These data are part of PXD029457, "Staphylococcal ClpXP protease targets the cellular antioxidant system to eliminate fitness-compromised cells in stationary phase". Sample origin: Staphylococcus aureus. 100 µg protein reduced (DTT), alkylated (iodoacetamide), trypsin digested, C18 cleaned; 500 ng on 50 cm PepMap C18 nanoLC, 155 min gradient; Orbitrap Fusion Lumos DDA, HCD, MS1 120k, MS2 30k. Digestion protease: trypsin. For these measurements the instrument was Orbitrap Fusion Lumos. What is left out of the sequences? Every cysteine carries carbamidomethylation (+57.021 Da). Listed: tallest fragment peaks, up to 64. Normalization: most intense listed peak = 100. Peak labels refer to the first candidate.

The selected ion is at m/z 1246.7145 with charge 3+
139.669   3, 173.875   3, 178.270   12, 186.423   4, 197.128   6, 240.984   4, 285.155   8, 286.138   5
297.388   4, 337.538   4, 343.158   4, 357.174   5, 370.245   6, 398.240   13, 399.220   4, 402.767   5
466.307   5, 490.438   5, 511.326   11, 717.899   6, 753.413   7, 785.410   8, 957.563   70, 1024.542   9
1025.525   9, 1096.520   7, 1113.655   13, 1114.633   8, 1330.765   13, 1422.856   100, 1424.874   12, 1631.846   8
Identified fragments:
957.56 → y(8)
1113.66 → y(10)
1422.86 → y(13)
285.16 → b(3)
398.24 → b(4)
511.33 → b(5)
370.25 → a(4)
197.13 → int PV
466.31 → int PVIGV
ID: GINIIIAGAGGAAHLPGM[Oxidation]VASLTTLPVIGVPIETK[Acetyl]SLK (25%); GINIIIAGAGGAAHLPGM[Oxidation]VASLTTLPVIGVPIETKSLK[Acetyl] (10%)
The site of the modification is ambiguous.